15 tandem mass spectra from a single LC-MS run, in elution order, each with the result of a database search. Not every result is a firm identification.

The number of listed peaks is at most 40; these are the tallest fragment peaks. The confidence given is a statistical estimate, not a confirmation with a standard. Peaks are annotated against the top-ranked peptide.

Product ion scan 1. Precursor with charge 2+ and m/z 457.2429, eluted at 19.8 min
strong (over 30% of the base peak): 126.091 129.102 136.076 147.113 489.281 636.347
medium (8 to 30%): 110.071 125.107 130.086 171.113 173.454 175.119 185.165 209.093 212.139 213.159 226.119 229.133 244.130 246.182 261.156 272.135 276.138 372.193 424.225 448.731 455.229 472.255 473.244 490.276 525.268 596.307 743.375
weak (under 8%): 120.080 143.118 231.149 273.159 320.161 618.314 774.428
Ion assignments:
147.113 → y1
261.156 → y2
424.225 → y3
525.268 → y4
596.307 → y5
743.375 → y6
372.193 → y6²⁺
171.113 → b1
490.276 → b4
129.102 → y1-H2O
130.086 → y1-NH3
244.130 → y2-NH3
472.255 → b4-H2O
473.244 → b4-NH3
143.118 → a1
448.731 → prec-NH3²⁺
320.161 → int. FAT
120.080 → imm(F)
136.076 → imm(Y)
Possible sequences: {"[Acetyl]-KFATYNK": "strong, 90%"}
Mods: acetylation on the N-terminus | Source protein: Major outer membrane protein (HMPREF0397_1003, D5RCR8)

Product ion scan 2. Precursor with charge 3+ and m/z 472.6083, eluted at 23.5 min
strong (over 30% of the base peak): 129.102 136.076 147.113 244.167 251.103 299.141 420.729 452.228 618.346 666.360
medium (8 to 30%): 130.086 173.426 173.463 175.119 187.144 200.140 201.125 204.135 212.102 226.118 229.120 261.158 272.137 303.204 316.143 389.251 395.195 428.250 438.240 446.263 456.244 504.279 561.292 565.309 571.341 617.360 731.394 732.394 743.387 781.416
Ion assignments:
147.113 → y1
389.251 → y3
504.279 → y4
617.360 → y5
732.394 → y6
571.341 → b5
129.102 → y1-H2O
130.086 → y1-NH3
Possible sequences: {"KIITDLDLN[Deamidated]NKK": "weak, 45%", "KLITDLDLN[Deamidated]NKK": "weak, 45%"}

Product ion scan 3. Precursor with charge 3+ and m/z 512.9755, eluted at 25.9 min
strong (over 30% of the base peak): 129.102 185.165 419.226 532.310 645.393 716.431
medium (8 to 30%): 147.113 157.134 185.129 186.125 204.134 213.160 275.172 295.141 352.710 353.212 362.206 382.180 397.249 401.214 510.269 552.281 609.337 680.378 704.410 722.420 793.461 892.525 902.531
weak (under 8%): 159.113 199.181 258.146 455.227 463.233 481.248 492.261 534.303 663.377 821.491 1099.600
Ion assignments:
147.113 → y1
204.134 → y2
275.172 → y3
419.226 → y5
532.310 → y6
902.531 → y10
129.102 → y1-H2O
186.125 → y2-H2O
258.146 → y3-NH3
401.214 → y5-H2O
Possible sequences: {"[Acetyl]-TKHIIIVTGLSGAGK": "very weak, 30%"}

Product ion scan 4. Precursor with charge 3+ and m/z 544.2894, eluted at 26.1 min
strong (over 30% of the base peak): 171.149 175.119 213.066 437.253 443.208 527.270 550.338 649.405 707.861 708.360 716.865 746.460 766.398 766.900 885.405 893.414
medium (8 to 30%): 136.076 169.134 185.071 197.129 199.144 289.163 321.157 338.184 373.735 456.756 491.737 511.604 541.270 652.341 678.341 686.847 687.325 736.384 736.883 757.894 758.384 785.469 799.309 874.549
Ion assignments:
175.119 → y1
338.184 → y2
437.253 → y3
550.338 → y4
649.405 → y5
746.460 → y6
373.735 → y6²⁺
874.549 → y7
652.341 → y10²⁺
716.865 → y11²⁺
766.398 → y12²⁺
199.144 → b2
885.405 → b7
443.208 → b7²⁺
491.737 → b8²⁺
541.270 → b9²⁺
321.157 → y2-NH3
707.861 → y11-H2O²⁺
708.360 → y11-NH3²⁺
757.894 → y12-NH3²⁺
171.149 → a2
169.134 → int. PV-CO
197.129 → int. PV
136.076 → imm(Y)
766.900 → y12²⁺ M+1
Possible sequences: {"VVEYVEKPVIVYR with a calcium ion in place of two protons (+37.947 Da); the site is not settled": "strong, 90%"}
Source protein: Major outer membrane protein (HMPREF0397_1003, D5RCR8)

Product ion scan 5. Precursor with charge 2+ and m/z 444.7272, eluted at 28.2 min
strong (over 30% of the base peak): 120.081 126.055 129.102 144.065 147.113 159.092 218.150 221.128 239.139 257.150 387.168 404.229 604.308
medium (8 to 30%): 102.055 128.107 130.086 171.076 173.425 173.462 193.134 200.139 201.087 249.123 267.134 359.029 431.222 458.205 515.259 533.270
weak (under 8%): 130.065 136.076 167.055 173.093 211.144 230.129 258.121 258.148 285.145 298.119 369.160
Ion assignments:
147.113 → y1
218.150 → y2
404.229 → y3
533.270 → y4
604.308 → y5
285.145 → b2
129.102 → y1-H2O
130.086 → y1-NH3
200.139 → y2-H2O
515.259 → y4-H2O
267.134 → b2-H2O
144.065 → a1
257.150 → a2
173.093 → int. AE-CO
201.087 → int. AE
230.129 → int. WA-CO
258.121 → int. WA
387.168 → int. AEW
458.205 → int. AEWA
102.055 → imm(E)
159.092 → imm(W)
Possible sequences: {"[Acetyl]-EIAEWAK": "strong, 85%"}
Mods: acetylation on the N-terminus | Source protein: N-acetyl sugar amidotransferase (HMPREF0397_1941, D5RFF6)

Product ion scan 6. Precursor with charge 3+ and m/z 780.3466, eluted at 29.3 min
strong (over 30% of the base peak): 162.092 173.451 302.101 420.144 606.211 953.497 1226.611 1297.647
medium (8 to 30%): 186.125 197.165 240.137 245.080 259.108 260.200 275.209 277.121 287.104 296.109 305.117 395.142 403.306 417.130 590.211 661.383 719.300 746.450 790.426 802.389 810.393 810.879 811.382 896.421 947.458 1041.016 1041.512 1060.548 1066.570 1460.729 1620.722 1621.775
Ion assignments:
275.209 → y2
403.306 → y3
661.383 → y5
790.426 → y6
953.497 → y7
1066.570 → y8
1226.611 → y9
1297.647 → y10
1460.729 → y11
1620.722 → y12
810.879 → y12²⁺
305.117 → b2
420.144 → b3
606.211 → b5
719.300 → b6
287.104 → b2-H2O
162.092 → a1
277.121 → a2
245.080 → int. DE
302.101 → int. DEG
395.142 → int. C[Carbamidomethyl]YA
417.130 → int. DDEG
811.382 → y12²⁺ M+1
Possible sequences: {"[Acetyl]-FDDEGIC[Carbamidomethyl]YAC[Carbamidomethyl]LYEEEKKK": "strong, 90%"}
Mods: acetylation on the N-terminus, carbamidomethylation on C7 and carbamidomethylation on C10 | Source protein: N-acetyl sugar amidotransferase (HMPREF0397_1941, D5RFF6)

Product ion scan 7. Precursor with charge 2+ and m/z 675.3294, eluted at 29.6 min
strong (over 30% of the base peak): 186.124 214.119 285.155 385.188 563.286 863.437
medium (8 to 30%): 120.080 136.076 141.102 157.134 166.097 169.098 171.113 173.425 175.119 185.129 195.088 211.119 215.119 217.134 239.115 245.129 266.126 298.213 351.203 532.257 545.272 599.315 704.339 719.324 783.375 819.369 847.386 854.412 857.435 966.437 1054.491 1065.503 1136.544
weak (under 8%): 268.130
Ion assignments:
385.188 → y3
532.257 → y4
704.339 → y6
819.369 → y7
966.437 → y8
1065.503 → y9
1136.544 → y10
214.119 → b2
285.155 → b3
268.130 → b3-NH3
186.124 → a2
171.113 → int. VA
266.126 → int. HQ
120.080 → imm(F)
Possible sequences: {"NVAVFDTAFHQT": "very strong, 99%"}
Mods: none | Source protein: Acetate kinase (ackA, Q8RED7) | Cleavage: one end was not made by the enzyme

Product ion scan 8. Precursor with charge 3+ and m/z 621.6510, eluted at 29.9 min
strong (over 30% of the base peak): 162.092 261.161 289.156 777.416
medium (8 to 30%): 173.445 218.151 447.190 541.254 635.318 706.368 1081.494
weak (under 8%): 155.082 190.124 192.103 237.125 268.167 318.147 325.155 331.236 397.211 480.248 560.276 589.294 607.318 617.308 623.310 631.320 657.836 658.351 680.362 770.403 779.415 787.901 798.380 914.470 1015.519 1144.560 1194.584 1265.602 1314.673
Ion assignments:
218.151 → y2
331.236 → y3
680.362 → y6
777.416 → y7
914.470 → y8
1015.519 → y9
1144.560 → y10
1314.673 → y12
657.836 → y12²⁺
706.368 → y13²⁺
787.901 → y14²⁺
289.156 → b2
261.161 → a2
155.082 → int. PG
268.167 → int. PGL
318.147 → int. YPG
397.211 → int. PGLE
447.190 → int. PGYE
560.276 → int. PGYEI
635.318 → int. PGLETH
Possible sequences: {"[Delta:H(2)C(2)]-VYYPGLETHPGYEIAK": "moderate, 80%"}

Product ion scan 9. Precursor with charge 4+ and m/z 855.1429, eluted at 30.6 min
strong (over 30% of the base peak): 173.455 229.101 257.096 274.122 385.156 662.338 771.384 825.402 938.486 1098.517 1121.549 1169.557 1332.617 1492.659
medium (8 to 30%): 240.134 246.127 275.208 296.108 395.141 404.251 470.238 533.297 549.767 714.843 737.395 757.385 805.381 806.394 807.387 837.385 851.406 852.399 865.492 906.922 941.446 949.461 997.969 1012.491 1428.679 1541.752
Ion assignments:
275.208 → y2
404.251 → y3
533.297 → y4
662.338 → y5
825.402 → y6
938.486 → y7
1098.517 → y8
549.767 → y8²⁺
1169.557 → y9
1332.617 → y10
1492.659 → y11
257.096 → b2
385.156 → b3
1121.549 → b10
906.922 → b16²⁺
807.387 → y6-H2O
805.381 → b14-NH3²⁺
229.101 → a2
246.127 → int. IC[Carbamidomethyl]-CO
274.122 → int. IC[Carbamidomethyl]
395.141 → int. C[Carbamidomethyl]YA
470.238 → int. PDTR
Possible sequences: {"C[Pyro-carbamidomethyl]LQPDTRPGIKFDDEGIC[Carbamidomethyl]YAC[Carbamidomethyl]LYEEEKK": "moderate, 75%"}

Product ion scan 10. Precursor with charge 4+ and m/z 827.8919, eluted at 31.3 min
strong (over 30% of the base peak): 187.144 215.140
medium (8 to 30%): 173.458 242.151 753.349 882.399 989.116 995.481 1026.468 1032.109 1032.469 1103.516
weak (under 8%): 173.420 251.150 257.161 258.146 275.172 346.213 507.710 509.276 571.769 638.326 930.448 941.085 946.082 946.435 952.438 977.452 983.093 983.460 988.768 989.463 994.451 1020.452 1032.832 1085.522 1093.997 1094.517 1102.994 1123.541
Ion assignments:
275.172 → y2
346.213 → y3
509.276 → y4
638.326 → y5
753.349 → y6
882.399 → y7
995.481 → y8
1123.541 → y9
994.451 → y25³⁺
215.140 → b2
571.769 → b9²⁺
258.146 → y2-NH3
977.452 → y8-H2O
1020.452 → b18-NH3²⁺
187.144 → a2
242.151 → int. IQ
Possible sequences: {"TIIQEEFDKGALDNLTETEKLEDEYAQK with a potassium ion in place of a proton (+37.956 Da); the site is not settled": "weak, 40%"}

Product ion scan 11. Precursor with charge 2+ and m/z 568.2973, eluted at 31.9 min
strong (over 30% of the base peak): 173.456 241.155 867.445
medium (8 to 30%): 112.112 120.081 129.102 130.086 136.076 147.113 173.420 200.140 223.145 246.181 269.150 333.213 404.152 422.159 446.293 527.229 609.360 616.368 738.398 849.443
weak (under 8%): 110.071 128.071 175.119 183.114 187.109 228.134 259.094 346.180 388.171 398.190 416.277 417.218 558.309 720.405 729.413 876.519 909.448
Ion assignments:
147.113 → y1
246.181 → y2
333.213 → y3
446.293 → y4
609.360 → y5
738.398 → y6
867.445 → y7
269.150 → b2
398.190 → b3
527.229 → b4
129.102 → y1-H2O
130.086 → y1-NH3
849.443 → y7-H2O
128.071 → a1
241.155 → a2
187.109 → int. SV
259.094 → int. EE
136.076 → imm(Y)
Possible sequences: {"[Delta:H(2)C(2)]-ELEEYLSVK": "moderate, 75%", "[Delta:H(2)C(2)]-EIEEYLSVK": "very weak, 10%"}

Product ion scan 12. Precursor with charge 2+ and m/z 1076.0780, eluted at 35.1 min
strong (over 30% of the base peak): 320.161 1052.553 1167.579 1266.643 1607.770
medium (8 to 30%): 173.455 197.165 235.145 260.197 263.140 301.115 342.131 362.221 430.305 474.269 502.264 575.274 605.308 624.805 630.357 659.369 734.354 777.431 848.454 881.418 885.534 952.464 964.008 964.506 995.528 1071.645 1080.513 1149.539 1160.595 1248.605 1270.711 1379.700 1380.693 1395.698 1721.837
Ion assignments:
260.197 → y2
430.305 → y4
659.369 → y6
885.534 → y8
1071.645 → y10
964.008 → y18²⁺
362.221 → b3
605.308 → b6
734.354 → b7
881.418 → b8
952.464 → b9
1080.513 → b10
1379.700 → b13
1721.837 → b16
1149.539 → b11-H2O
575.274 → b11-H2O²⁺
1248.605 → b12-H2O
624.805 → b12-H2O²⁺
197.165 → a2
301.115 → int. NDA
964.506 → y18²⁺ M+1
1380.693 → b13 M+1
Possible sequences: {"[Delta:H(2)C(2)]-VVHGGEEFAQSVLINDAVLK": "moderate, 70%"}

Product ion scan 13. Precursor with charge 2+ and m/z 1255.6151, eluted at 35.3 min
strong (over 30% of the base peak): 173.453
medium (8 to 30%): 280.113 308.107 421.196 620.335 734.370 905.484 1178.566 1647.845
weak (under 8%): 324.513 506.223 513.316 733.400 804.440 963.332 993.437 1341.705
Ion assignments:
620.335 → y5
733.400 → y6
804.440 → y7
905.484 → y8
308.107 → b2
421.196 → b3
280.113 → a2
Possible sequences: {"C[Carbamidomethyl]FITNGAVASFYC[Carbamidomethyl]ITAITDKEK at M+1": "strong, 90%"}
Mods: carbamidomethylation on C1 and carbamidomethylation on C13 | Source protein: Acyl-CoA dehydrogenase, C-terminal domain protein (acdA, D5REL3)

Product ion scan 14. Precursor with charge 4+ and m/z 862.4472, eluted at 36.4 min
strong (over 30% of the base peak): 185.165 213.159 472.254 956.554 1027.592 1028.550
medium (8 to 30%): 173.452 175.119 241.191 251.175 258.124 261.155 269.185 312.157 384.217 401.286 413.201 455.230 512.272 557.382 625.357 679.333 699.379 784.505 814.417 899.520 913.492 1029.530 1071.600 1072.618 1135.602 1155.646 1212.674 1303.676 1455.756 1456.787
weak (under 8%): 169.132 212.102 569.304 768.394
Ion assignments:
261.155 → y2
472.254 → y4
699.379 → y6
814.417 → y7
213.159 → b2
455.230 → y4-NH3
185.165 → a2
312.157 → int. PVD
413.201 → int. PVDT
512.272 → int. PVDTV
625.357 → int. PVDTVI
Possible sequences: {"IVLPVDTVIASEFKN[Deamidated]DIEFSTVDVDNIPNNK": "very weak, 35%", "IVLPVDTVIASEFKNDIEFSTVDVDNIPNNK at M+1": "very weak, 10%"}

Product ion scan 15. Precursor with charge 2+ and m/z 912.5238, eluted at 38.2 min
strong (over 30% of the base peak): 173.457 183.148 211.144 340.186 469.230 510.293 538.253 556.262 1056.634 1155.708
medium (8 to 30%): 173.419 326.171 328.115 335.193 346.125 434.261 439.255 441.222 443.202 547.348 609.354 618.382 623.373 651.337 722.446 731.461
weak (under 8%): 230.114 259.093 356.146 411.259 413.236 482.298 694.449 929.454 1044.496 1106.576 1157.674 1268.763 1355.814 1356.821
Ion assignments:
335.193 → y3
434.261 → y4
547.348 → y5
618.382 → y6
731.461 → y7
1056.634 → y10
1155.708 → y11
1355.814 → y13
211.144 → b2
340.186 → b3
469.230 → b4
556.262 → b5
538.253 → b5-H2O
651.337 → b6-H2O
183.148 → a2
259.093 → int. EE
326.171 → int. PLD
328.115 → int. EES-H2O
346.125 → int. EES
439.255 → int. PLDI
510.293 → int. PLDIA
623.373 → int. PLDIAI
1356.821 → y13 M+1
Possible sequences: {"[Delta:H(2)C(2)]-LAEESIVPLDIAIVSTK": "strong, 90%"}
Mods: an acetaldehyde adduct on the N-terminus | Source protein: Ribosome biogenesis GTPase YqeH (yqeH, D5RCM8)

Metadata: Organism of origin: Fusobacterium nucleatum subsp. nucleatum ATCC 23726. Recorded for this sample: strain: ATCC 23726. The sample was digested using trypsin. The fragmentation method was HCD, and the measurements were made on Orbitrap Fusion.